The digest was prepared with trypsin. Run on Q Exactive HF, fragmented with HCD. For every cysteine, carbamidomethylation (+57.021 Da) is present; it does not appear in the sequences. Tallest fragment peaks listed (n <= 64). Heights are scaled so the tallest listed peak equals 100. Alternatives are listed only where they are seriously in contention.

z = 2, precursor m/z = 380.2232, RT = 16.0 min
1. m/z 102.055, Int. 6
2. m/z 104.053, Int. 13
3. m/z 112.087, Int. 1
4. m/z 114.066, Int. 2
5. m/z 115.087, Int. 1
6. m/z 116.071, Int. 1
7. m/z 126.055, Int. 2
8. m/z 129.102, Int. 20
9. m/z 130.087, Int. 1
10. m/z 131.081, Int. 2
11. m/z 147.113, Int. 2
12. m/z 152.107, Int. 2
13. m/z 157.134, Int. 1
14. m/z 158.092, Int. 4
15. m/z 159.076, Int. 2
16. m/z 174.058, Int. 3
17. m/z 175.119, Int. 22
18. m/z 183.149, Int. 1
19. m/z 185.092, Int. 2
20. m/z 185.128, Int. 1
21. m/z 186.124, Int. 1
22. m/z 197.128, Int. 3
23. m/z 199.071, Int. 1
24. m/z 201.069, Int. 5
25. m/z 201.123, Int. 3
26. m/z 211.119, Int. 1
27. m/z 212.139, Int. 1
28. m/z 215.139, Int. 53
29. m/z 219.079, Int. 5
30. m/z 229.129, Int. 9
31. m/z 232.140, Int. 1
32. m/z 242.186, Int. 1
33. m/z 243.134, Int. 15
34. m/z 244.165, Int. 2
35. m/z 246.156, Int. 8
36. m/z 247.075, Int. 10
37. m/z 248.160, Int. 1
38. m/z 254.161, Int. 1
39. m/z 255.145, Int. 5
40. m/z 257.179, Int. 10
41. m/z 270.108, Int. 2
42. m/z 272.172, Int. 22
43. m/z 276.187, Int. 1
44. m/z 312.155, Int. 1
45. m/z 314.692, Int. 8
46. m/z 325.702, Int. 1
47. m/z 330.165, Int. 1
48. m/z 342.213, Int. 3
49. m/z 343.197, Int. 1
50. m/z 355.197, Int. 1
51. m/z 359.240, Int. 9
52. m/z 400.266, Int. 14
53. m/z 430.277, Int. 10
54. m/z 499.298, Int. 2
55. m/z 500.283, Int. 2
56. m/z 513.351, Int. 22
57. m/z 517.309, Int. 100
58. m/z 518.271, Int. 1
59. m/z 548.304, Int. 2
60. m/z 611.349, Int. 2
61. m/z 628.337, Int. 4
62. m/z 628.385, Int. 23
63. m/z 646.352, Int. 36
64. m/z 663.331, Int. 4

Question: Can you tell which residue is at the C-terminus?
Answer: R, arginine.

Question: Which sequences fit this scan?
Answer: LESAIAR, 0.99

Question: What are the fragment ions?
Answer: y1 (175.119) | y2 (246.156) | y3 (359.240) | y4 (430.277) | y5 (517.309) | y6 (646.352) | b2 (243.134) | b3 (330.165) | y1-NH3 (158.092) | y2-NH3 (229.129) | y3-NH3 (342.213) | y5-H2O (499.298) | y5-NH3 (500.283) | y6-H2O (628.337) | b3-H2O (312.155) | a2 (215.139) | internal SA-CO (131.081) | internal AI-CO (157.134) | internal SA (159.076) | internal AI (185.128) | internal SAIA (343.197) | Imm-E (102.055) | Imm-R-NH3 (112.087)

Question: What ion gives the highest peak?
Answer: m/z 517.309 is due to y5, that is, the last 5 residues (SAIAR), charge 1+.